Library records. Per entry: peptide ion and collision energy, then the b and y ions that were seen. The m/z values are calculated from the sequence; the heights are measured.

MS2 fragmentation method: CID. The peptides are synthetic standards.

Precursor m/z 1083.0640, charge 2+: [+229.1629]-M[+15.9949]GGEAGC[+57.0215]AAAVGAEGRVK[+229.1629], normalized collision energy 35
376.276 ... 210 = y1
377.206 ... 80 = b1
434.227 ... 10 = b2
475.344 ... 100 = y2
558.340 ... 40 = y9++
593.859 ... 30 = y10++
620.291 ... 110 = b4
629.377 ... 20 = y11++
631.445 ... 30 = y3
688.467 ... 939 = y4
691.328 ... 70 = b5
709.393 ... 10 = y12++
737.904 ... 90 = y13++
748.350 ... 20 = b6
773.422 ... 340 = y14++
817.509 ... 110 = y5
837.943 ... 30 = y15++
845.896 ... 250 = b16++
866.454 ... 110 = y16++
888.546 ... 190 = y6
894.965 ... 190 = y17++
895.430 ... 410 = b17++
908.380 ... 170 = b7
945.568 ... 999 = y7
979.417 ... 140 = b8
1044.636 ... 310 = y8
1115.673 ... 410 = y9
1121.492 ... 210 = b10
1186.711 ... 270 = y10
1220.560 ... 440 = b11
1257.748 ... 340 = y11
1277.582 ... 50 = b12
1348.619 ... 60 = b13
1417.778 ... 50 = y12
1474.800 ... 290 = y13
1477.661 ... 400 = b14
1534.683 ... 30 = b15
1545.837 ... 370 = y14
1674.880 ... 30 = y15
1690.784 ... 60 = b16
1731.901 ... 70 = y16
1788.922 ... 210 = y17
1789.852 ... 370 = b17

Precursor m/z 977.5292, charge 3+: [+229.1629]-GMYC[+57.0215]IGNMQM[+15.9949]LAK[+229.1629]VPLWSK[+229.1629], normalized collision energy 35
376.276 ... 158 = y1
463.308 ... 105 = y2
581.295 ... 53 = b3
649.387 ... 105 = y3
658.429 ... 53 = y7++
741.326 ... 105 = b4
750.489 ... 53 = y9++
854.410 ... 105 = b5
859.524 ... 999 = y5
888.036 ... 210 = y11++
911.432 ... 53 = b6
958.592 ... 210 = y6
986.998 ... 263 = b13++
1025.475 ... 53 = b7
1036.532 ... 789 = b14++
1039.089 ... 105 = y14++
1141.600 ... 105 = b16++
1156.515 ... 105 = b8
1175.646 ... 53 = y16++
1234.640 ... 53 = b17++
1257.178 ... 53 = y17++
1278.156 ... 53 = b18++
1284.574 ... 53 = b9
1315.850 ... 105 = y7
1386.887 ... 210 = y8

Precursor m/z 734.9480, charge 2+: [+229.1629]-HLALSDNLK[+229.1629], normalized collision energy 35
367.229 ... 460 = b1
376.276 ... 290 = y1
433.750 ... 20 = b6++
480.313 ... 470 = b2
489.360 ... 120 = y2
490.772 ... 30 = b7++
547.314 ... 20 = b8++
551.350 ... 529 = b3
603.403 ... 999 = y3
664.434 ... 370 = b4
718.430 ... 210 = y4
751.466 ... 60 = b5
805.462 ... 569 = y5
866.493 ... 779 = b6
918.546 ... 500 = y6
980.536 ... 110 = b7
989.583 ... 799 = y7
1093.620 ... 140 = b8
1102.667 ... 559 = y8

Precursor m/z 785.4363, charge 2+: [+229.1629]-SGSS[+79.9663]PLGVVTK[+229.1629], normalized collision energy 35
317.202 ... 50 = b1
374.224 ... 30 = b2
376.276 ... 320 = y1
423.287 ... 20 = y6++
461.256 ... 30 = b3
471.813 ... 20 = y7++
477.323 ... 150 = y2
576.392 ... 190 = y3
598.828 ... 30 = y9++
627.339 ... 40 = y10++
628.254 ... 80 = b4
675.460 ... 100 = y4
725.307 ... 70 = b5
732.482 ... 270 = y5
838.391 ... 200 = b6
845.566 ... 30 = y6
895.412 ... 40 = b7
942.619 ... 999 = y7
994.481 ... 110 = b8
1093.549 ... 80 = b9
1109.617 ... 10 = y8
1194.597 ... 40 = b10
1196.649 ... 20 = y9